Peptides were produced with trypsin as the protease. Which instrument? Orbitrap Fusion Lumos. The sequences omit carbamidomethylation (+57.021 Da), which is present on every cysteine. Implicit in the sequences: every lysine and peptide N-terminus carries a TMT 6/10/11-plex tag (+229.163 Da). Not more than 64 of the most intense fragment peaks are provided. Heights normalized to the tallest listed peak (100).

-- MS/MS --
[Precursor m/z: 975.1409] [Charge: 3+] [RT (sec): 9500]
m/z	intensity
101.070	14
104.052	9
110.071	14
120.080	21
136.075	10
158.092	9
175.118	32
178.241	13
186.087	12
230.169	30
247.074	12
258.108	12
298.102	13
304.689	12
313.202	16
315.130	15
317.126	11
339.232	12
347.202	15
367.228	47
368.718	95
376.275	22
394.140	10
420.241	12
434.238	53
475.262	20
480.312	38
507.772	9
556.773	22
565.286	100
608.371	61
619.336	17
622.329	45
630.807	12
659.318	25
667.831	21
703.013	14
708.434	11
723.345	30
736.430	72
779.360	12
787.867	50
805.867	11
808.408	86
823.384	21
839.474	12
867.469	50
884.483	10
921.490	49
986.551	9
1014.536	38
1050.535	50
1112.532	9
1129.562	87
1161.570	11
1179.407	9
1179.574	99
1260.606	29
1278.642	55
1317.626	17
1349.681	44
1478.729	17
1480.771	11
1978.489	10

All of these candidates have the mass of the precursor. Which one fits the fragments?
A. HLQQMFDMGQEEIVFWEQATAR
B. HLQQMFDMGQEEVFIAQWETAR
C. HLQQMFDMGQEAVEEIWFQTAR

Option C: HLQQMFDMGQEAVEEIWFQTAR.

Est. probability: 99%
Fragment ions: 101.07 Q immonium, 104.05 M immonium, 110.07 H immonium, 120.08 F immonium, 158.09 y1-NH3, 175.12 y1, 186.09 int. GQ, 230.17 whole tag, 247.07 int. DM, 258.11 int. QE, 304.69 b3^2, 315.13 int. GQE, 317.13 int. MGQ, 339.23 a1, 347.20 y3, 367.23 b1, 368.72 b4^2, 394.14 int. MFD, 434.24 b5^2, 475.26 y4, 480.31 b2, 507.77 b6^2, 556.77 b7-NH3^2, 565.29 b7^2, 608.37 b3, 622.33 y5, 630.81 b8^2, 659.32 b9^2, 708.43 a4, 723.35 b10^2, 736.43 b4, 779.36 b11-NH3^2, 787.87 b11^2, 808.41 y6, 823.38 b12^2, 839.47 a5, 867.47 b5, 921.49 y7, 1014.54 b6, 1050.54 y8, 1112.53 b7-NH3, 1129.56 b7, 1161.57 y9-H2O, 1179.57 y9, 1260.61 b8, 1278.64 y10, 1317.63 b9, 1349.68 y11, 1478.73 y12